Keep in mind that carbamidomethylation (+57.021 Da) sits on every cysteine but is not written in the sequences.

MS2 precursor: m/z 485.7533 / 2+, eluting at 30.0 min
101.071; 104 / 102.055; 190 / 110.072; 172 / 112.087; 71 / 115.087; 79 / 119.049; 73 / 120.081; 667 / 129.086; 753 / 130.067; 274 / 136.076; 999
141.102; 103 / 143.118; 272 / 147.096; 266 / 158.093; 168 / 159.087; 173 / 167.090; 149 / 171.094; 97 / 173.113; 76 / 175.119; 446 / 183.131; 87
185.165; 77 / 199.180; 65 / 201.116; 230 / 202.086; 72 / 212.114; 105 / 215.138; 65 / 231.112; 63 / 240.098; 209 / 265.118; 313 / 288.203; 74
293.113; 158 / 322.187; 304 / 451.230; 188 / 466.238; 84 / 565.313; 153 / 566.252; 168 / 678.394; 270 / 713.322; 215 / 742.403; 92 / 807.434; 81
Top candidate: YELVQYR
Confidence: 99%
Modified residues: none
Formula: C45H67N11O13
Monoisotopic mass: 969.4920 Da
Explained intensity: 37%
Bonds covered: 5 of 6
Organism: Homo sapiens
Stretches of unproven order: Q5-Y6
Marked peaks:
- y1, 175.12
- y3, 466.24
- y4, 565.31
- y5, 678.39
- y6, 807.43
- b2, 293.11
- y1-NH3, 158.09
- a2, 265.12
- imm Q, 101.07
- imm E, 102.06
- imm R-NH3, 112.09
- imm Y, 136.08

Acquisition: Organism: Homo sapiens. The peptides come from proteins digested with trypsin. Spectrometer: Q Exactive.